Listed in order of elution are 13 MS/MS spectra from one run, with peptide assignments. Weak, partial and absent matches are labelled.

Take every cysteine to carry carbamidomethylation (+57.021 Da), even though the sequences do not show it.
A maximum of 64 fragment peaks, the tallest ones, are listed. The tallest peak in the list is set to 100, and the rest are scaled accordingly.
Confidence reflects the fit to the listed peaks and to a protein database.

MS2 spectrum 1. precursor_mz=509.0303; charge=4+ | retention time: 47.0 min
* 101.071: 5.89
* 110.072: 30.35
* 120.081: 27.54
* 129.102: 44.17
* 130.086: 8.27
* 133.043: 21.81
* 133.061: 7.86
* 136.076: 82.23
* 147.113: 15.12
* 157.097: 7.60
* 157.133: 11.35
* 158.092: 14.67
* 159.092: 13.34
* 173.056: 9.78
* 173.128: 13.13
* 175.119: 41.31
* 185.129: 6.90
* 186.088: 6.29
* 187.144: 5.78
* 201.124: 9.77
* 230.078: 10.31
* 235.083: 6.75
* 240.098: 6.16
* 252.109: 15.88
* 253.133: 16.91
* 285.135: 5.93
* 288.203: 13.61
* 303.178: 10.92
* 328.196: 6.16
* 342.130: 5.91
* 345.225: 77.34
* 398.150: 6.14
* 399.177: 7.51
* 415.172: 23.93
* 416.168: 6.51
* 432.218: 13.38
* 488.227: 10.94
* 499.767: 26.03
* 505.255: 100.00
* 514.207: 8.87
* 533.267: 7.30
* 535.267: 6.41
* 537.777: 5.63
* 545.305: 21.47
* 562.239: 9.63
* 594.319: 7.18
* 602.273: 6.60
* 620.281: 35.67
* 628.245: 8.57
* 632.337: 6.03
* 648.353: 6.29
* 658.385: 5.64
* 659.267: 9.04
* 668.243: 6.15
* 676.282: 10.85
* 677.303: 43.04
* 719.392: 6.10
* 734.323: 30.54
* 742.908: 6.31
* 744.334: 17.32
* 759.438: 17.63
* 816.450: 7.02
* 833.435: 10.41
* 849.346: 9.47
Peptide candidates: unknown
Precursor neutral mass: 2032.092 Da
Part of the spectrum fits: YNHFNDGGDCGLR/3 at m/z 508.88, with y1 (175.119) | y2 (288.203) | y3 (345.225) | b3 (415.172) | y4 (505.255) | b4 (562.239) | y5 (620.281) | b5 (676.282) | y6 (677.303) | y7 (734.323)

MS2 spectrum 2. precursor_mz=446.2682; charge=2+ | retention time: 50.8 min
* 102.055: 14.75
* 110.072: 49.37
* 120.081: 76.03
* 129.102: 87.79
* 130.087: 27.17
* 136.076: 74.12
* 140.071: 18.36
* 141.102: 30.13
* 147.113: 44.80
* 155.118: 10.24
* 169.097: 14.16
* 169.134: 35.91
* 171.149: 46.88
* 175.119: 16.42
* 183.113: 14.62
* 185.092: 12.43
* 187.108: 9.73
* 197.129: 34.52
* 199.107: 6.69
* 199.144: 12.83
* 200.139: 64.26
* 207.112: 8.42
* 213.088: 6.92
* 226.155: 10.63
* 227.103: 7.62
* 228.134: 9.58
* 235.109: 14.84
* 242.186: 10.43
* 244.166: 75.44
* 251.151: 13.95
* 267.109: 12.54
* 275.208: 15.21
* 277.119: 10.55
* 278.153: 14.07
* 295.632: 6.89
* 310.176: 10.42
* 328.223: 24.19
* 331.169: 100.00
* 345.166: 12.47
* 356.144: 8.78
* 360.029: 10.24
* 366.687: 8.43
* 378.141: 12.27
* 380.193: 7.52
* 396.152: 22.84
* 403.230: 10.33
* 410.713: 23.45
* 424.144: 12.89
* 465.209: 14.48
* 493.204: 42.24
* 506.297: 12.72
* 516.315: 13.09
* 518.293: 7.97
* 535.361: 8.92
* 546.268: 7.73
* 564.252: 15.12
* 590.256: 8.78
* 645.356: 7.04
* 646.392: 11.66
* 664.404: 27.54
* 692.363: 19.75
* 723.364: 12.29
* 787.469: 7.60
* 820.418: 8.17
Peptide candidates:
- NIEFLKK (prob. 40%)
- none of these (prob. 60%)
Precursor neutral mass: 890.522 Da
Peaks accounted for: Imm-E (102.055) | Imm-F (120.081) | y1-H2O (129.102) | y1-NH3 (130.087) | y1 (147.113) | a2 (200.139) | b2 (228.134) | y2 (275.208) | y4 (535.361) | y5-H2O (646.392) | y5 (664.404)

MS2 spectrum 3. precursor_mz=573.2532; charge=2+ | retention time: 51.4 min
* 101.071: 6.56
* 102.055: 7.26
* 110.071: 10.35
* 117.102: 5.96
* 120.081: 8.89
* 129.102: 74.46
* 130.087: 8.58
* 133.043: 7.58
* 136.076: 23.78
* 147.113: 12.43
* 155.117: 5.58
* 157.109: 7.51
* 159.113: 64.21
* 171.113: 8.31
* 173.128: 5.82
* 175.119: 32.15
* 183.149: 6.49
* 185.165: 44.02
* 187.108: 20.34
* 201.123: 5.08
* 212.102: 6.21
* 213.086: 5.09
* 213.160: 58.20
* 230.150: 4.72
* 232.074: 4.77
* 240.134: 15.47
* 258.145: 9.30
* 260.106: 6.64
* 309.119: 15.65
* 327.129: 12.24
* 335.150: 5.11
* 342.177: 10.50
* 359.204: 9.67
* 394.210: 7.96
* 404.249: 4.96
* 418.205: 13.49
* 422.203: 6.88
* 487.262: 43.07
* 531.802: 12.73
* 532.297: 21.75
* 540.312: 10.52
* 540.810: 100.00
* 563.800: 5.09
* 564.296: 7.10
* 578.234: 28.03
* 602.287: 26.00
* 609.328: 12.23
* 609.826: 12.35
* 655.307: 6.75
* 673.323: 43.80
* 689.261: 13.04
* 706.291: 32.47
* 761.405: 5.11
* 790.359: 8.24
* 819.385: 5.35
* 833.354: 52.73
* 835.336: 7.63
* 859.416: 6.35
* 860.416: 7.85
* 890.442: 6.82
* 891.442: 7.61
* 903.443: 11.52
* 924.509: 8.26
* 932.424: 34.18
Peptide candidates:
- [Gln->pyro-Glu]-QGASLQCGGER (prob. 90%)
Mass error: -1.1 ppm | Share of listed intensity explained: 18% | Cleavages seen: 5 of 10 | Precursor neutral mass: 1144.492 Da | Order not fixed by the main ion series: Q1-S4, G8-E10
Peaks accounted for: Imm-Q (101.071) | Imm-E (102.055) | Imm-C(cam) (133.043) | y1-H2O (157.109) | y1 (175.119) | a3 (212.102) | b4-H2O (309.119) | b4 (327.129) | y4 (418.205) | b5-H2O (422.203) | y5 (578.234) | y6-NH3 (689.261) | y6 (706.291) | y7 (819.385)
Further peaks fit a co-eluting peptide: VLVCADGAPSR/2 at m/z 572.79, with b2 (213.160) | y3 (359.204) | y5 (487.262) | y6 (602.287) | y7 (673.323) | y8 (833.354) | y9 (932.424)

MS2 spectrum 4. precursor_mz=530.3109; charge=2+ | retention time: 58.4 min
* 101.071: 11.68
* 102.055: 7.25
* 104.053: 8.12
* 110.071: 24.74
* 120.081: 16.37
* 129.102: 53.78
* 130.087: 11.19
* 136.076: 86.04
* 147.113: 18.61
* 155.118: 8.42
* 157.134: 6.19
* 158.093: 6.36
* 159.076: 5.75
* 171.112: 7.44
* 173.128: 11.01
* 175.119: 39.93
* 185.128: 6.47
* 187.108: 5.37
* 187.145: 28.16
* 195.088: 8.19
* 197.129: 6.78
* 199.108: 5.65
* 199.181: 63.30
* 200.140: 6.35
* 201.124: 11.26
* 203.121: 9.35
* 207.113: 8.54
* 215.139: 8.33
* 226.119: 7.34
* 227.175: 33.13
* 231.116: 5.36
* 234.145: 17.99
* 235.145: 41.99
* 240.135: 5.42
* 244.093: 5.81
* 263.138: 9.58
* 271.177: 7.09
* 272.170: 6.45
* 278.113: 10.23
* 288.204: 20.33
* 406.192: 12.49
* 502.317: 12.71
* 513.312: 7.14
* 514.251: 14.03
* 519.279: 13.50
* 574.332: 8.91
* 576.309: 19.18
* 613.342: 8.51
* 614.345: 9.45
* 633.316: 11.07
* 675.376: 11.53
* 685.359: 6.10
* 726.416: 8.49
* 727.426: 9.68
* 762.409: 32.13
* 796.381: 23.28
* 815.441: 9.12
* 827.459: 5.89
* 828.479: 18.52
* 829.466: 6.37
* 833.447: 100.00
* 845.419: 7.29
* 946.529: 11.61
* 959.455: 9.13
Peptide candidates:
- LLASVNSTVR (prob. 98%)
Mass error: -1.1 ppm | Share of listed intensity explained: 31% | Cleavages seen: 6 of 9 | Precursor neutral mass: 1058.607 Da | Order not fixed by the main ion series: N6-V9
Peaks accounted for: y1-NH3 (158.093) | y1 (175.119) | a2 (199.181) | b2 (227.175) | y5 (576.309) | y6 (675.376) | y7 (762.409) | y8-H2O (815.441) | y8 (833.447) | y9 (946.529)

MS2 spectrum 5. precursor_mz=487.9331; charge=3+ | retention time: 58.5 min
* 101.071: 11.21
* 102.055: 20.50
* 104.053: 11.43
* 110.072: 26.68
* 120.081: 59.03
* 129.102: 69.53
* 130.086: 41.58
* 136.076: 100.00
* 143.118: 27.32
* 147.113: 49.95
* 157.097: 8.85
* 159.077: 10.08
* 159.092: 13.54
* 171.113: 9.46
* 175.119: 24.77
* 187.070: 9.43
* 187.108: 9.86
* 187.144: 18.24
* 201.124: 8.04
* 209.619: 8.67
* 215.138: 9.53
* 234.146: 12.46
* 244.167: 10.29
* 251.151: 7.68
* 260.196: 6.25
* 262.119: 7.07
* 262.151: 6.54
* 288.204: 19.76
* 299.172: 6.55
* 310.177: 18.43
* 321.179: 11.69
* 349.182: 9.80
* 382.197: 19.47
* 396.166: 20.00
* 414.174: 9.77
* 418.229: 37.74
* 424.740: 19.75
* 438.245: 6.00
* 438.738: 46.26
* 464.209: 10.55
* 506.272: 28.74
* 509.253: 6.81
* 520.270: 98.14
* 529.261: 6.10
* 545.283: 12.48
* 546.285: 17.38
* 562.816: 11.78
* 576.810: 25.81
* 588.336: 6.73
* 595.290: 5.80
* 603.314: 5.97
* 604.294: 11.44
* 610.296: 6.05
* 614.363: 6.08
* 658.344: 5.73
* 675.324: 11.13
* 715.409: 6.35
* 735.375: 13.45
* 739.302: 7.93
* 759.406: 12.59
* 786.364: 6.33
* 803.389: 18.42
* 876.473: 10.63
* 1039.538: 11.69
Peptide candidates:
- RRESYAIYIYK (prob. 80%)
- none of these (prob. 20%)
Precursor neutral mass: 1460.777 Da
Peaks accounted for: Imm-E (102.055) | y1-H2O (129.102) | y1-NH3 (130.086) | Imm-Y (136.076) | y1 (147.113) | y2 (310.177) | b6++ (382.197) | b7++ (438.738) | b8++ (520.270) | b9++ (576.810) | b10++ (658.344) | b5-NH3 (675.324) | b7 (876.473) | b8 (1039.538)

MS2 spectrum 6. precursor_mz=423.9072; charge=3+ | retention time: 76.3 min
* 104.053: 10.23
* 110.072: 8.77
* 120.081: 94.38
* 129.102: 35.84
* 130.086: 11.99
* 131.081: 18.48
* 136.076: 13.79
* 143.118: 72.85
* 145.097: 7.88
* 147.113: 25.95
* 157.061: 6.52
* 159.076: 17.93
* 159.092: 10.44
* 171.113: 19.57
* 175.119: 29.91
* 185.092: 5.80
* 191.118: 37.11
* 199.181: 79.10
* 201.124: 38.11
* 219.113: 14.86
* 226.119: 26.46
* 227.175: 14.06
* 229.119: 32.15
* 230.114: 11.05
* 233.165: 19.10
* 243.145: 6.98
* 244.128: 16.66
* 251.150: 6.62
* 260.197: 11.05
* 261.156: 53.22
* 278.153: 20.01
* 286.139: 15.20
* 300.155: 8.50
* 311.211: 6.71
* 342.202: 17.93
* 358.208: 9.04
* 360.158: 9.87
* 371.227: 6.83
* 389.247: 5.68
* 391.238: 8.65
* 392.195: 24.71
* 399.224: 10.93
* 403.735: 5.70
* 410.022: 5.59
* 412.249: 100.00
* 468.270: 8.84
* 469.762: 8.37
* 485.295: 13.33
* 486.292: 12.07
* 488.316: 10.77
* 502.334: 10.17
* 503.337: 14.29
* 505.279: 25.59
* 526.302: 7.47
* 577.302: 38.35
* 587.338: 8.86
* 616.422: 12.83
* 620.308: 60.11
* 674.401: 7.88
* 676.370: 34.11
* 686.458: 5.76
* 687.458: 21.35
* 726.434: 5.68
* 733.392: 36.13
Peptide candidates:
- AFLDPAGLPGRR (prob. 90%)
Mass error: +0.6 ppm | Share of listed intensity explained: 26% | Cleavages seen: 6 of 11 | Precursor neutral mass: 1268.700 Da | Order not fixed by the main ion series: A1-F2, A6-L8, P9-R11
Peaks accounted for: Imm-F (120.081) | y1 (175.119) | a2 (191.118) | b2 (219.113) | internal-PAG (226.119) | y8-NH3++ (403.735) | y8++ (412.249) | y4-NH3 (468.270) | y9++ (469.762) | y4 (485.295) | y10++ (526.302) | y7 (726.434)

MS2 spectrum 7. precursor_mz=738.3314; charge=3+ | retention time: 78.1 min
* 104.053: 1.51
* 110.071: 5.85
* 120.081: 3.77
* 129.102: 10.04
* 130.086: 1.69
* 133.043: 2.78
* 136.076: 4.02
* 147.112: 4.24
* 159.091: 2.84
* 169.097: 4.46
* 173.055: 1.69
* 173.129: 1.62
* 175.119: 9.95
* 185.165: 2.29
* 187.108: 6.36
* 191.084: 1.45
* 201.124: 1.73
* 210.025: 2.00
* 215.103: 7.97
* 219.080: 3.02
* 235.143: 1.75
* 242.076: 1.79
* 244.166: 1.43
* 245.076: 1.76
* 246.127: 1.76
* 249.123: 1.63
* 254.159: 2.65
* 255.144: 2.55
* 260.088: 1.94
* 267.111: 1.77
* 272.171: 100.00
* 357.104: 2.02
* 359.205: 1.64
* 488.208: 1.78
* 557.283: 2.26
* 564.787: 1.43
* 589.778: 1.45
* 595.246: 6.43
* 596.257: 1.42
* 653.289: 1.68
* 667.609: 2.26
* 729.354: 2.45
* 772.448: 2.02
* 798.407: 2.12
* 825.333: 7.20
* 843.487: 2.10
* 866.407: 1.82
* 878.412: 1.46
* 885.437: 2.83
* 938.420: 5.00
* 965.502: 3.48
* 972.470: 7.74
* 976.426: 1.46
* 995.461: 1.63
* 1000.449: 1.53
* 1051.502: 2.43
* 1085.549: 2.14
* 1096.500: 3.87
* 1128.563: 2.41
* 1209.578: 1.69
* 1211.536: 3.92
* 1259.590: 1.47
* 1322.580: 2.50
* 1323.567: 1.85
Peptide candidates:
- VDGSDEQCLITEHGDLGDPR (prob. 90%)
Mass error: +1.0 ppm | Share of listed intensity explained: 55% | Cleavages seen: 8 of 19 | Precursor neutral mass: 2211.972 Da | Order not fixed by the main ion series: V1-D2, G3-L9, G14-D18
Peaks accounted for: Imm-H (110.071) | Imm-C(cam) (133.043) | internal-DG (173.055) | y1 (175.119) | a2 (187.108) | b2 (215.103) | internal-DGS-H2O (242.076) | internal-DE (245.076) | y2-H2O (254.159) | y2-NH3 (255.144) | internal-DGS (260.088) | internal-EH (267.111) | y2 (272.171) | y7 (729.354) | y8 (866.407) | y9 (995.461) | y10 (1096.500) | y11 (1209.578)

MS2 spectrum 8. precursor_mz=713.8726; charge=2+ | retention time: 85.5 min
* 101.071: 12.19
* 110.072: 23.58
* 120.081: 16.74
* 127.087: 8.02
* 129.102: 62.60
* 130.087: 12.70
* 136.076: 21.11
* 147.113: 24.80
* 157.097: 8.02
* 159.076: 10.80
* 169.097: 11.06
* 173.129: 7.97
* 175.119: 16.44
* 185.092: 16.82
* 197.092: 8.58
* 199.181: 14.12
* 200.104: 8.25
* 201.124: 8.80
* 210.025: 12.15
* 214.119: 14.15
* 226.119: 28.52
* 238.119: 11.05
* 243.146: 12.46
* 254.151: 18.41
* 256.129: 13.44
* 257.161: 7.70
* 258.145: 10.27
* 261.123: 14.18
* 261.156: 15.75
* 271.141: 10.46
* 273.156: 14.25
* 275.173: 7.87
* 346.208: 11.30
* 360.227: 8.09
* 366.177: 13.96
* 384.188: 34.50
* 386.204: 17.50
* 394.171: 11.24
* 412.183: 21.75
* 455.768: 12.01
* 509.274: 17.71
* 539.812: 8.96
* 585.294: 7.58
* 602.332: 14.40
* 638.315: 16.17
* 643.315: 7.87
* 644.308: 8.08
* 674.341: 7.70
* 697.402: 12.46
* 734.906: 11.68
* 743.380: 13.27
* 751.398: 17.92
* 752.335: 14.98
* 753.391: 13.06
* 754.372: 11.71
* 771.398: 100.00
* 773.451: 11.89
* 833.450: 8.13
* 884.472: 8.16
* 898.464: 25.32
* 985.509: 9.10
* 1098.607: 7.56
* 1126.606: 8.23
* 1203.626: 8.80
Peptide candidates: not identified
Precursor neutral mass: 1425.731 Da

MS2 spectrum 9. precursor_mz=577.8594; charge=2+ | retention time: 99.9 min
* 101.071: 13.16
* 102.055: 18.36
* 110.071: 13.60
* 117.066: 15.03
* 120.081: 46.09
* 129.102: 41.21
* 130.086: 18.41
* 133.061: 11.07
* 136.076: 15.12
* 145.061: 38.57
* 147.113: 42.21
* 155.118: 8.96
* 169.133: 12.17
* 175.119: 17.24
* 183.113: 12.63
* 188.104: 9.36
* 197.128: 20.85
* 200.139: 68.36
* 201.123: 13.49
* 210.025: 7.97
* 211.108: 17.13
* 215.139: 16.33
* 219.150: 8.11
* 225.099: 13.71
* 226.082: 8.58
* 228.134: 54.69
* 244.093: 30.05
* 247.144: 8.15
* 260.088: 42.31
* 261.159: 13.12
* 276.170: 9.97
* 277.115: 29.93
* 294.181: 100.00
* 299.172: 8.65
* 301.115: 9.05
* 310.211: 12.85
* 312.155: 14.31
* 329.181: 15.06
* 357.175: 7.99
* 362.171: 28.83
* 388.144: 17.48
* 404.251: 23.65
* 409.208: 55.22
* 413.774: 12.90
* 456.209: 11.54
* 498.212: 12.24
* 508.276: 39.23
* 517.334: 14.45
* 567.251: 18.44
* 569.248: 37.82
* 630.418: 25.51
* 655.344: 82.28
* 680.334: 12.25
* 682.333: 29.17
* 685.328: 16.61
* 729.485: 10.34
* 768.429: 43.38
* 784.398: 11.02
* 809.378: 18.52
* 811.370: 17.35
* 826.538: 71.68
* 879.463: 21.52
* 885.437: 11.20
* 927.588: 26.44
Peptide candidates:
- NLTPVLISGIK (prob. 98%)
Mass error: -2.4 ppm | Share of listed intensity explained: 37% | Cleavages seen: 7 of 10 | Precursor neutral mass: 1153.704 Da | Order not fixed by the main ion series: N1-L2, S8-I10
Peaks accounted for: y1-H2O (129.102) | y1-NH3 (130.086) | y1 (147.113) | a2 (200.139) | b2-NH3 (211.108) | b2 (228.134) | internal-PVL (310.211) | b3-NH3 (312.155) | b3 (329.181) | y4 (404.251) | b4-NH3 (409.208) | y8++ (413.774) | b5-NH3 (508.276) | y5 (517.334) | y6 (630.418) | y7 (729.485) | y8 (826.538) | y9 (927.588)

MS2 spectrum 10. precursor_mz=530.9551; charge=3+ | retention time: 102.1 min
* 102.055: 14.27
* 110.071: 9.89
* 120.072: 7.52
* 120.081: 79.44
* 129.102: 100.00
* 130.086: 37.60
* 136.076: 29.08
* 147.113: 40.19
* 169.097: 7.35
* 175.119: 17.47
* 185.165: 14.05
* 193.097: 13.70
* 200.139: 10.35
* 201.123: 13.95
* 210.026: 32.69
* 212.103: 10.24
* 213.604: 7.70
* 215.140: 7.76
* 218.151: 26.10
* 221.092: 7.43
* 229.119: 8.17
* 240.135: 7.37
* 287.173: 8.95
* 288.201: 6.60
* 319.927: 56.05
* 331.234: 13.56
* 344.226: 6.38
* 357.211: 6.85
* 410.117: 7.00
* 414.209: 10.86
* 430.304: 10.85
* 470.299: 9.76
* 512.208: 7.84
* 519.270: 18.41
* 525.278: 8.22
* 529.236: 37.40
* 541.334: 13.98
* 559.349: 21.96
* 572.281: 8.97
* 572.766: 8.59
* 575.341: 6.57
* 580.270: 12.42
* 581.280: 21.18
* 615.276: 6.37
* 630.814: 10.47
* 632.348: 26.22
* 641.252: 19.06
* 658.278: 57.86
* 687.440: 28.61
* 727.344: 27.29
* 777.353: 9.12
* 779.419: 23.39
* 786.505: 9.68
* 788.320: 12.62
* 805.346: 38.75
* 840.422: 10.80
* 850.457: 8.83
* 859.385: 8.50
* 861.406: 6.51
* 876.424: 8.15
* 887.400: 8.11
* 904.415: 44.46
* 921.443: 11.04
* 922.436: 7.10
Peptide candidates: no reliable match
Precursor neutral mass: 1589.843 Da

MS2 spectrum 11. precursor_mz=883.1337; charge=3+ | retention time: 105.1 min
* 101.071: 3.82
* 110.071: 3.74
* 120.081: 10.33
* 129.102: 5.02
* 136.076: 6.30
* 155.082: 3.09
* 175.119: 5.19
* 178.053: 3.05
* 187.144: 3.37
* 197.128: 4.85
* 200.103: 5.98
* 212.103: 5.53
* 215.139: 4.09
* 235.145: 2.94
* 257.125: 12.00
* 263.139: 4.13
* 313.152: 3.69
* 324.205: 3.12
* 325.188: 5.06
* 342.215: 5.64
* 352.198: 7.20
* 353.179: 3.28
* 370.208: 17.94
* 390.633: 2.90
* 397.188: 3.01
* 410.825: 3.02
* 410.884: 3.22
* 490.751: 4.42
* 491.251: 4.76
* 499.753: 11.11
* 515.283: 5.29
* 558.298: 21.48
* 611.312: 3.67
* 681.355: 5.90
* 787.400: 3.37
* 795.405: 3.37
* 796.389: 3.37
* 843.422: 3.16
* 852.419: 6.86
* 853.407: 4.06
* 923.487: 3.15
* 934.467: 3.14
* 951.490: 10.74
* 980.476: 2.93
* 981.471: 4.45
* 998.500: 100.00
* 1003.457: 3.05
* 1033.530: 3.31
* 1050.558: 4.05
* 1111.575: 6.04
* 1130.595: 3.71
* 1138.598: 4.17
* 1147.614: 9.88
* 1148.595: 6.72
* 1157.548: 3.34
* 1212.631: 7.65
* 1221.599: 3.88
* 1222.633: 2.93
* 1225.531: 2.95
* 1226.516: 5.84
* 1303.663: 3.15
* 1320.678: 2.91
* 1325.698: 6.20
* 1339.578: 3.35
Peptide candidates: unknown
Precursor neutral mass: 2646.379 Da

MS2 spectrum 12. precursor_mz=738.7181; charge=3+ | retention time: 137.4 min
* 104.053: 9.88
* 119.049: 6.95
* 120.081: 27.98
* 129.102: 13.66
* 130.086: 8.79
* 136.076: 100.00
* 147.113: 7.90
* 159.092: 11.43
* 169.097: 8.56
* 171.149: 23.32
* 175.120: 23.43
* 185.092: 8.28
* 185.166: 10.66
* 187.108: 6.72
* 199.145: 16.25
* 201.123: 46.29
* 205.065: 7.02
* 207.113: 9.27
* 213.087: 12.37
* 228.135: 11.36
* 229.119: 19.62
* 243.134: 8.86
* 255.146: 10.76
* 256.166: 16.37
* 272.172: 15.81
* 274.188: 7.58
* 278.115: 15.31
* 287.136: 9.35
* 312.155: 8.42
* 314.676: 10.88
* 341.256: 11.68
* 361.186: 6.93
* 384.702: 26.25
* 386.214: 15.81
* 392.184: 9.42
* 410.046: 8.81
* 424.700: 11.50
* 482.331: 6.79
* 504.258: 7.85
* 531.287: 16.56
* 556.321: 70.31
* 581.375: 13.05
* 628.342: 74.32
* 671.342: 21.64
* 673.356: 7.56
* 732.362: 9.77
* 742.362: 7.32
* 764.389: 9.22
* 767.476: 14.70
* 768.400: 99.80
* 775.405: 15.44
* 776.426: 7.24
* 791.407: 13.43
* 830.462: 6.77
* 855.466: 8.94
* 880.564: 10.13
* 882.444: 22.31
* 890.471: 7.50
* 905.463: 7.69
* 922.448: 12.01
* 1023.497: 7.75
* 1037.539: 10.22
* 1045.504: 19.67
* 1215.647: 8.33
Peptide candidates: no reliable match
Precursor neutral mass: 2213.132 Da

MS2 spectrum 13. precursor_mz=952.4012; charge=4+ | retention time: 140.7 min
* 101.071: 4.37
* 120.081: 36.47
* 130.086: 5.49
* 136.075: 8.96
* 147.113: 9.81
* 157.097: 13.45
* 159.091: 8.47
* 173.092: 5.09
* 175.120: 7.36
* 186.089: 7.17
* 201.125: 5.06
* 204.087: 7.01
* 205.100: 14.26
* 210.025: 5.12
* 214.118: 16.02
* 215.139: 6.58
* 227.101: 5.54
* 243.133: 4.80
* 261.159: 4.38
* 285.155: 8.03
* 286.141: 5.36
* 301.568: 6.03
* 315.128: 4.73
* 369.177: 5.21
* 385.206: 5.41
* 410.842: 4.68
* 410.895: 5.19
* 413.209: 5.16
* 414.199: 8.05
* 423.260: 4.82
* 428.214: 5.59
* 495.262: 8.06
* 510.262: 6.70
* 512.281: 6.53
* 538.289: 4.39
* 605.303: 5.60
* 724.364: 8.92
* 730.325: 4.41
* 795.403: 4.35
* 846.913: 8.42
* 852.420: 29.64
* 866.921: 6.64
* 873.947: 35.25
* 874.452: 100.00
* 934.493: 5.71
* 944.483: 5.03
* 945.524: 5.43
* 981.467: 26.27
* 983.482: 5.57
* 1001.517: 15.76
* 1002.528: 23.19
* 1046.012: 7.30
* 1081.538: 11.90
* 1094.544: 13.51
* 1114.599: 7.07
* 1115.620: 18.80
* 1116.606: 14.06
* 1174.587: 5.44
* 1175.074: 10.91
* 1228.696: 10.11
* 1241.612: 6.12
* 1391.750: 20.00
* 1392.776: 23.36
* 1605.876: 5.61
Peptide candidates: not identified
Precursor neutral mass: 3805.576 Da

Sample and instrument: Biological source: Dreissena rostriformis bugensis. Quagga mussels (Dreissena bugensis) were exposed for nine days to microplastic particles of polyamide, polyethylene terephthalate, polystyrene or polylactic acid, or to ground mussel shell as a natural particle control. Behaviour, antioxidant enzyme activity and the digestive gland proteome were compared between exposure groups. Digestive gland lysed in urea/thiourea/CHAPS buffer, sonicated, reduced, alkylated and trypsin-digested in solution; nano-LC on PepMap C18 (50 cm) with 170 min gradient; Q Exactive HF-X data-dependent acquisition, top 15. The protease used was trypsin. Spectra from Q Exactive HF-X.